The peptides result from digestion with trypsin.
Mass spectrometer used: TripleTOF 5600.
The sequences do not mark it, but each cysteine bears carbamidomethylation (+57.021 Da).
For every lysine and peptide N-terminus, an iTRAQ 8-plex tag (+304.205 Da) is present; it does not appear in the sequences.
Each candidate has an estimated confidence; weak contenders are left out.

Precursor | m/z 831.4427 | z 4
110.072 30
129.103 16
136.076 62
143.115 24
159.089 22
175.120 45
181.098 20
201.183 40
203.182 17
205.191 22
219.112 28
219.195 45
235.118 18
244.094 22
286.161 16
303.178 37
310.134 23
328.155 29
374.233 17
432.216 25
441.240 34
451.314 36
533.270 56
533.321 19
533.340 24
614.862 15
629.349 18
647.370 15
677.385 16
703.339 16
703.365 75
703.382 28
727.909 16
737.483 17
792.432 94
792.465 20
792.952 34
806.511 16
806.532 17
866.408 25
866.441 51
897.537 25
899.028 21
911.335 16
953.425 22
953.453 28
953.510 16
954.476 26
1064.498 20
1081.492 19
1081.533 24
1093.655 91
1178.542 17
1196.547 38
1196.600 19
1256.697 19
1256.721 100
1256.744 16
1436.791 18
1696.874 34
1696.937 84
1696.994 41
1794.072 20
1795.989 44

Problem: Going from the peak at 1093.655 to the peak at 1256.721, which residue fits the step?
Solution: The separation is 163.066, consistent with tyrosine (Y) at residue mass 163.063.

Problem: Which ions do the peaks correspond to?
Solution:
175.120 y_1+
303.178 y_2+
432.216 y_3+
533.270 y_4+
703.382 y_6+
866.441 y_7+
953.453 y_8+
1081.533 y_9+
1196.547 y_10+
897.537 b_2+
1093.655 b_4+
1256.721 b_5+
677.385 b_6++
727.909 b_7++
792.432 b_8++
1696.937 b_9+
1795.989 b_10+
1064.498 y_9-NH3+
1178.542 y_10-H2O+
1436.791 b_7-H2O+
219.112 internal-FA
136.076 immonium Y

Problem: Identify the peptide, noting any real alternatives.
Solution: KCPVYPTELVFALDQSYGITEQR (99%)